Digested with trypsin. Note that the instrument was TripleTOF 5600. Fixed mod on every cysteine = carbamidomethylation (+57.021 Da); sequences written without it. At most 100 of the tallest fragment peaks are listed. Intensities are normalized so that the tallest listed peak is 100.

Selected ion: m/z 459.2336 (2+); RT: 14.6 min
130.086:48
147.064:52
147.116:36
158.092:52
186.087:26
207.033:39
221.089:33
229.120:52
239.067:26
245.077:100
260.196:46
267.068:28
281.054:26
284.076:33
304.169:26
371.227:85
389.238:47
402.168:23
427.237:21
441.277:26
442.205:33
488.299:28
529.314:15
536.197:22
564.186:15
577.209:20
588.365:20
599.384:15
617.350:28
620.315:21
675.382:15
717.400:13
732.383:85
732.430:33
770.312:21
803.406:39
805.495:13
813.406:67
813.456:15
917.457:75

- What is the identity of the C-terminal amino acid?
  Lysine (K)

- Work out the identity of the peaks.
  y2 +LK	260.196
y3 +E	389.238
y5 +EV	617.350
y6 +D	732.383
y7 +A	803.406
b2 +NA	186.087
y1-NH3	130.086
y3-H2O	371.227
a2	158.092
prec	917.457

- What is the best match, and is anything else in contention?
  1. NADEVELK (99%)